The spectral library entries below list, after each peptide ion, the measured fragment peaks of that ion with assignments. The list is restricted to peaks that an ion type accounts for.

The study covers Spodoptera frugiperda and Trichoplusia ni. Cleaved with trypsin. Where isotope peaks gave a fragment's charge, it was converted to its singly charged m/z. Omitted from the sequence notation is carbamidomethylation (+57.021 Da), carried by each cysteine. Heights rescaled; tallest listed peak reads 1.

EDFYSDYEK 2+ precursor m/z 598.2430
120.081 ; intensité 0.95 "Imm-F"
129.102 ; intensité 0.23 "y1-H2O"
130.086 ; intensité 0.13 "y1-NH3"
136.076 ; intensité 1.00 "Imm-Y"
147.113 ; intensité 0.22 "y1"
217.081 ; intensité 0.09 "a2"
227.066 ; intensité 0.16 "b2-H2O"
245.076 ; intensité 0.18 "b2"
258.145 ; intensité 0.14 "y2-H2O"
276.155 ; intensité 0.14 "y2"
348.120 ; intensité 0.04 "internal-YSD-H2O"
366.130 ; intensité 0.17 "internal-YSD"
374.133 ; intensité 0.03 "b3-H2O"
439.219 ; intensité 0.21 "y3"
495.174 ; intensité 0.05 "internal-SDYE"
554.247 ; intensité 0.11 "y4"
641.279 ; intensité 0.39 "y5"
804.340 ; intensité 0.23 "y6"
951.407 ; intensité 0.07 "y7"
Reliability: 0.99

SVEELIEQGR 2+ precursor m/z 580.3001
158.092 ; intensité 0.05 "y1-NH3"
159.113 ; intensité 1.00 "a2"
175.119 ; intensité 0.22 "y1"
187.107 ; intensité 0.36 "b2"
199.180 ; intensité 0.05 "internal-LI-CO"
201.123 ; intensité 0.05 "internal-VE-CO"
215.139 ; intensité 0.30 "internal-EL-CO"
225.123 ; intensité 0.08 "internal-EL-H2O"
227.175 ; intensité 0.04 "internal-LI"
229.117 ; intensité 0.04 "internal-VE"
231.097 ; intensité 0.05 "internal-EE-CO"
232.140 ; intensité 0.09 "y2"
241.081 ; intensité 0.08 "internal-EE-H2O"
243.133 ; intensité 0.09 "internal-EL"
259.092 ; intensité 0.17 "internal-EE"
316.150 ; intensité 0.09 "b3"
343.171 ; intensité 0.05 "y3-NH3"
354.165 ; intensité 0.10 "internal-EEL-H2O"
360.198 ; intensité 0.21 "y3"
372.176 ; intensité 0.08 "internal-EEL"
445.192 ; intensité 0.07 "b4"
471.230 ; intensité 0.04 "y4-H2O"
472.216 ; intensité 0.03 "y4-NH3"
489.241 ; intensité 0.36 "y4"
602.324 ; intensité 0.38 "y5"
715.408 ; intensité 0.47 "y6"
826.444 ; intensité 0.04 "y7-H2O"
844.450 ; intensité 0.23 "y7"
955.483 ; intensité 0.04 "y8-H2O"
973.493 ; intensité 0.39 "y8"
Reliability: 0.99

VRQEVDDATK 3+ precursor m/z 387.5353
112.087 ; intensité 0.04 "Imm-R-NH3"
129.103 ; intensité 1.00 "y1-H2O"
130.087 ; intensité 0.20 "y1-NH3"
147.113 ; intensité 0.28 "y1"
230.151 ; intensité 0.08 "y2-H2O"
239.151 ; intensité 0.19 "b2-NH3"
248.161 ; intensité 0.23 "y2"
256.177 ; intensité 0.17 "b2"
302.099 ; intensité 0.10 "internal-DDA"
319.196 ; intensité 0.18 "y3"
384.237 ; intensité 0.14 "b3"
434.226 ; intensité 0.19 "y4"
485.285 ; intensité 0.33 "a4"
513.278 ; intensité 0.72 "b4"
531.240 ; intensité 0.04 "y5-H2O"
549.252 ; intensité 0.32 "y5"
Reliability: 0.99

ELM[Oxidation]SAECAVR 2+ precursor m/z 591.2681
175.119 ; intensité 0.50 "y1"
215.139 ; intensité 0.47 "a2"
225.123 ; intensité 0.11 "b2-H2O"
243.134 ; intensité 0.08 "b2"
274.187 ; intensité 0.11 "y2"
326.170 ; intensité 0.09 "b3-CH4SO"
345.224 ; intensité 0.15 "y3"
372.158 ; intensité 0.40 "b3-H2O"
616.284 ; intensité 0.09 "y5-H2O"
634.297 ; intensité 0.52 "y5"
705.334 ; intensité 0.40 "y6"
774.352 ; intensité 0.22 "y7-H2O"
792.365 ; intensité 1.00 "y7"
875.401 ; intensité 0.33 "y8-CH4SO"
939.399 ; intensité 0.09 "y8"
Reliability: 0.99

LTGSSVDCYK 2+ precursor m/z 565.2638
129.102 ; intensité 0.16 "y1-H2O"
130.086 ; intensité 0.08 "y1-NH3"
131.082 ; intensité 0.08 "internal-TG-CO"
133.043 ; intensité 0.05 "Imm-C(cam)"
136.076 ; intensité 0.23 "Imm-Y"
147.113 ; intensité 0.16 "y1"
159.076 ; intensité 0.16 "internal-TG"
159.113 ; intensité 0.06 "internal-SV-CO"
187.109 ; intensité 0.07 "internal-SV"
187.144 ; intensité 1.00 "a2"
197.128 ; intensité 0.18 "b2-H2O"
215.139 ; intensité 0.40 "b2"
228.098 ; intensité 0.04 "internal-TGS-H2O"
244.165 ; intensité 0.04 "a3"
246.108 ; intensité 0.04 "internal-TGS"
254.149 ; intensité 0.15 "b3-H2O"
276.065 ; intensité 0.14 "internal-DC"
302.135 ; intensité 0.06 "internal-SVD"
310.176 ; intensité 0.25 "y2"
375.133 ; intensité 0.05 "internal-VDC"
470.207 ; intensité 0.58 "y3"
585.233 ; intensité 0.60 "y4"
684.302 ; intensité 0.24 "y5"
771.333 ; intensité 0.32 "y6"
858.365 ; intensité 0.23 "y7"
897.375 ; intensité 0.14 "y8-H2O"
915.386 ; intensité 0.91 "y8"
998.424 ; intensité 0.11 "y9-H2O"
1016.436 ; intensité 0.46 "y9"
Reliability: 0.99